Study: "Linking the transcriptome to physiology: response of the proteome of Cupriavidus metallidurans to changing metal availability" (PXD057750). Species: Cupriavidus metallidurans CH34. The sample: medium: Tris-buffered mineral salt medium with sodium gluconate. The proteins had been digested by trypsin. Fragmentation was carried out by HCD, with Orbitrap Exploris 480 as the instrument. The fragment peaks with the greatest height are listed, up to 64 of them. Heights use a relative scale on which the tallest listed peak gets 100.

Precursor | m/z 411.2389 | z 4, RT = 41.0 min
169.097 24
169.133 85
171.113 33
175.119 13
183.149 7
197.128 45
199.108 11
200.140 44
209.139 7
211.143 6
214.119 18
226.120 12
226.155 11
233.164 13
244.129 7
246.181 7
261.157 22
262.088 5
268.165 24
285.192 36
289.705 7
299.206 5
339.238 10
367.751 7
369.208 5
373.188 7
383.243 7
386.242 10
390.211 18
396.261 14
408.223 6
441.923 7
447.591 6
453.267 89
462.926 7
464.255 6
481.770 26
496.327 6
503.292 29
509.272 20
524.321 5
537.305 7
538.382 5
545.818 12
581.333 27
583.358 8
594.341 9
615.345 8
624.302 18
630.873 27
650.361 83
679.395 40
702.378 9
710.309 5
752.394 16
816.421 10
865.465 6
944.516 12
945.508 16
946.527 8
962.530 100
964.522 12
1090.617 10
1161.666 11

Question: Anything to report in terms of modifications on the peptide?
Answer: No.

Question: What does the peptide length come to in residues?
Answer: 16 amino acid residues.

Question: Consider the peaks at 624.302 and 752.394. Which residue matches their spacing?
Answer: Measured gap 128.092 versus residue mass 128.095: a match to lysine (K).

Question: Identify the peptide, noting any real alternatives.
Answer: AAAAPVAKPLKDTFNK
Confidence in the match: very strong
Could also be: none close

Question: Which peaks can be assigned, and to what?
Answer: [(962.530, "y8"), (453.267, "y12+++"), (169.133, "internal PV-CO"), (197.128, "internal PV"), (200.140, "internal AK"), (679.395, "y12++"), (171.113, "internal VA"), (581.333, "y10++"), (630.873, "y11++"), (481.770, "y8++"), (268.165, "internal APV"), (169.097, "internal AP"), (261.157, "y2"), (509.272, "y4"), (624.302, "y5"), (390.211, "y3-H2O"), (214.119, "b3"), (945.508, "y8-NH3"), (752.394, "y6"), (396.261, "internal PVAK"), (545.818, "y9++"), (944.516, "y8-H2O"), (226.155, "internal KP"), (1161.666, "y10"), (1090.617, "y9"), (339.238, "internal KPL"), (702.378, "internal PLKDTF"), (537.305, "y9-NH3++"), (244.129, "y2-NH3"), (183.149, "internal PL-CO"), (211.143, "internal PL"), (408.223, "y3"), (299.206, "internal VAK")]
Probably co-isolated: KTGVM(+15.99)LSLHVK (3+), giving y2 246.181, y3 383.243, b4 386.242, y4 496.327, y5 583.358